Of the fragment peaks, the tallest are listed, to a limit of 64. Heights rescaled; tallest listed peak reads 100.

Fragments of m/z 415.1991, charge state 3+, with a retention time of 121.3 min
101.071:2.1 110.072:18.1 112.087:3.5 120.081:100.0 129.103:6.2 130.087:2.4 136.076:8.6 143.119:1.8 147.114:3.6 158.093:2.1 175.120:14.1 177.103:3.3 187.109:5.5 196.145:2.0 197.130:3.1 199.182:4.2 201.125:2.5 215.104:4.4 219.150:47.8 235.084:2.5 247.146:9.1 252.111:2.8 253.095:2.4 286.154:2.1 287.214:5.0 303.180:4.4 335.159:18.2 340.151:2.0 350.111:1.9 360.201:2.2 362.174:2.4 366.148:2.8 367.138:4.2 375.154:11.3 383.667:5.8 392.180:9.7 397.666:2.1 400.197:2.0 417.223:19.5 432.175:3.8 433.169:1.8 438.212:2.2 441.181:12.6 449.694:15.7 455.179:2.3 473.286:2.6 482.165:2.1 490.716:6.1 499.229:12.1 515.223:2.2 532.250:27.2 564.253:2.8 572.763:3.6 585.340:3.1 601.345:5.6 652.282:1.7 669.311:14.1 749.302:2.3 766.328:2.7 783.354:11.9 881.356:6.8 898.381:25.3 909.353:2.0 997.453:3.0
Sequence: VFVDNHDNQR (0.99)
PTMs: none | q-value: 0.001 | Measured neutral mass: 1242.575 Da | Specificity: one end was not made by the enzyme | Residues whose order the peaks leave open: none
Ions assigned:
101.071:2.1 [imm(Q)] 110.072:18.1 [imm(H)] 112.087:3.5 [imm(R-NH3)] 120.081:100.0 [imm(F)] 129.103:6.2 [unknown] 130.087:2.4 [unknown] 136.076:8.6 [unknown] 143.119:1.8 [unknown] 147.114:3.6 [unknown] 158.093:2.1 [y1-NH3] 175.120:14.1 [y1] 177.103:3.3 [unknown] 187.109:5.5 [internal VD-CO] 196.145:2.0 [unknown] 197.130:3.1 [unknown] 199.182:4.2 [unknown] 201.125:2.5 [unknown] 215.104:4.4 [internal VD] 219.150:47.8 [a2] 235.084:2.5 [unknown] 247.146:9.1 [b2] 252.111:2.8 [internal NH] 253.095:2.4 [internal HD] 286.154:2.1 [y2-NH3] 287.214:5.0 [unknown] 303.180:4.4 [y2] 335.159:18.2 [y5++] 340.151:2.0 [unknown] 350.111:1.9 [unknown] 360.201:2.2 [unknown] 362.174:2.4 [internal FVD] 366.148:2.8 [unknown] 367.138:4.2 [internal DNH] 375.154:11.3 [unknown] 383.667:5.8 [y6-NH3++] 392.180:9.7 [y6++] 397.666:2.1 [unknown] 400.197:2.0 [y3-NH3] 417.223:19.5 [y3] 432.175:3.8 [unknown] 433.169:1.8 [unknown] 438.212:2.2 [unknown] 441.181:12.6 [y7-NH3++] 449.694:15.7 [y7++] 455.179:2.3 [unknown] 473.286:2.6 [unknown] 482.165:2.1 [internal DNHD] 490.716:6.1 [y8-NH3++] 499.229:12.1 [y8++] 515.223:2.2 [y4-NH3] 532.250:27.2 [y4] 564.253:2.8 [y9-NH3++] 572.763:3.6 [y9++] 585.340:3.1 [unknown] 601.345:5.6 [unknown] 652.282:1.7 [y5-NH3] 669.311:14.1 [y5] 749.302:2.3 [unknown] 766.328:2.7 [y6-NH3] 783.354:11.9 [y6] 881.356:6.8 [y7-NH3] 898.381:25.3 [y7] 909.353:2.0 [unknown] 997.453:3.0 [y8]

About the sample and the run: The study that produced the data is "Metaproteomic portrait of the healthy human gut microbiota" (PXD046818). Recorded for this sample: organism: human gut metagenome; material: feces; clinical group: healthy. Protease: trypsin. Spectra were acquired by HCD fragmentation; the instrument was orbitrap.